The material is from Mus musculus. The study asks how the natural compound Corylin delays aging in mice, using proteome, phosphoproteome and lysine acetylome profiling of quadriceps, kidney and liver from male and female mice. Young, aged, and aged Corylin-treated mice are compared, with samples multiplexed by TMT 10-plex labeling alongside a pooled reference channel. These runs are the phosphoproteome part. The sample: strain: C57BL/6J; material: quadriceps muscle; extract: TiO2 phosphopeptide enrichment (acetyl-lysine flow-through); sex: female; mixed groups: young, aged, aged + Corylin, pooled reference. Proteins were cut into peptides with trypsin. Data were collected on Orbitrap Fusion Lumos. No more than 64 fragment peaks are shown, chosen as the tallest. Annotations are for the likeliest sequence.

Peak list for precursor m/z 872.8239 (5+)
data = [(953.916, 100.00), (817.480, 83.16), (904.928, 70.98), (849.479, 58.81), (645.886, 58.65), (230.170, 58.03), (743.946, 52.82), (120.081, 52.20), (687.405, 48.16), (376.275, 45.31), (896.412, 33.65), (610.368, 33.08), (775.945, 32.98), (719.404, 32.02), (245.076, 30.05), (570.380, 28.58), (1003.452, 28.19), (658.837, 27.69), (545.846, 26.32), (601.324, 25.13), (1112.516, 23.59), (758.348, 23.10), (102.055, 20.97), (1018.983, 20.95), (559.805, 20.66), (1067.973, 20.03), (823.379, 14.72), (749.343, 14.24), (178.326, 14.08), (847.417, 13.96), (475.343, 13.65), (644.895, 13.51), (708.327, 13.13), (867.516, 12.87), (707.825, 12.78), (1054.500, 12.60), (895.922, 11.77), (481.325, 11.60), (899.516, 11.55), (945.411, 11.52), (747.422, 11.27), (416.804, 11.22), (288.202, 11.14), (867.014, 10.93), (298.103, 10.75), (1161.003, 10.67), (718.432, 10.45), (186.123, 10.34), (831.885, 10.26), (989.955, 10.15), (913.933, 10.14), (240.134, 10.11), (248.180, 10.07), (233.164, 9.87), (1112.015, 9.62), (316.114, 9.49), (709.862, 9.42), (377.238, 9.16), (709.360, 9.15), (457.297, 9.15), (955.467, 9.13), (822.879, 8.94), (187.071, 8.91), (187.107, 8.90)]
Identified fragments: 102.055: imm. E, 120.081: imm. F, 187.071: internal AD, 230.170: cleaved tag, 245.076: internal ED, 298.103: internal EAD-H2O, 316.114: internal EAD, 376.275: y1, 377.238: b1, 416.804: y3++, 475.343: y2, 481.325: y4++, 545.846: y5++, 559.805: b7++, 601.324: b8-H3PO4++, 610.368: y6++, 645.886: y7++, 658.837: b9-H3PO4++, 687.405: y8-CH4SO++, 707.825: b9++, 708.327: b9++ 13C, 709.360: b10-H3PO4++, 709.862: b10-H3PO4++ 13C, 718.432: b4, 719.404: y8++, 743.946: y9-CH4SO++, 749.343: b10-H2O++, 758.348: b10++, 775.945: y9++, 817.480: y10-CH4SO++, 822.879: b11-H2O++, 823.379: b11-H2O++ 13C, 831.885: b11++, 847.417: b12-H3PO4++, 849.479: y10++, 896.412: b12++, 904.928: b13-H3PO4++, 945.411: b13-NH3++, 953.916: b13++, 1003.452: b14++, 1018.983: b15-H3PO4++, 1054.500: b16-H3PO4++, 1067.973: b15++, 1112.015: b17-H3PO4++, 1112.516: b17-H3PO4++ 13C, 1161.003: b17++
Top candidate: (tmt)-FVLEREDT(ph)DTFEDVEADENVFLM(ox)AEEEK(tmt)VK(tmt)
Probability: 0.99
Elemental formula: C180[13C]12H299N39[15N]3O68PS
Precursor mass error: -3.9 ppm
Intensity explained: 86%
From protein: RIKEN cDNA 2310002L09 gene (2310002L09Rik, Q9D7L5)
Location: 115-144
Organism: Mus musculus
Measured neutral mass: 4359.083 Da